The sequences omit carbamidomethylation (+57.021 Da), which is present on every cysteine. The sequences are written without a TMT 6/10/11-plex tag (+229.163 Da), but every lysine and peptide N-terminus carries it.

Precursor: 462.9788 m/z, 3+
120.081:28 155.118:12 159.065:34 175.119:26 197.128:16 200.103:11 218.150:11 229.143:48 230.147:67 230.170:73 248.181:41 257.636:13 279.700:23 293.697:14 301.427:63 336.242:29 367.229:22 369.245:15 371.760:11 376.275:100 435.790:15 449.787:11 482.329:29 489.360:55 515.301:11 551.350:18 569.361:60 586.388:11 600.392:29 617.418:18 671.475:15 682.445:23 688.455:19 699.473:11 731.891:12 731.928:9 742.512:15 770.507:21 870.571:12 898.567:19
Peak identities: {"376.275": "y1", "489.360": "y2", "617.418": "y3", "688.455": "y4", "586.388": "b3", "293.697": "b3²⁺", "699.473": "b4", "770.507": "b5", "898.567": "b6", "449.787": "b6²⁺", "600.392": "y3-NH3", "482.329": "b2-NH3", "569.361": "b3-NH3", "682.445": "b4-NH3", "671.475": "a4", "742.512": "a5", "870.571": "a6", "200.103": "int(AQ)", "230.170": "tag ion"}
First choice: RLSIAQIK [0.99]
PTMs: only the fixed ones
Molecular formula: C57[13C]8H117N15[15N]2O15
Mass error: +1.6 ppm
Bond coverage: 5 of 7
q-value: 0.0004
Protein's organism: Mus musculus
Order not fixed by the main ion series: R1-S3

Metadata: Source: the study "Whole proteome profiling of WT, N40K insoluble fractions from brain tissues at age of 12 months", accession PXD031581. The analysed material came from Mus musculus. For digestion, trypsin was used. Spectra from Q Exactive HF, fragmentation method HCD.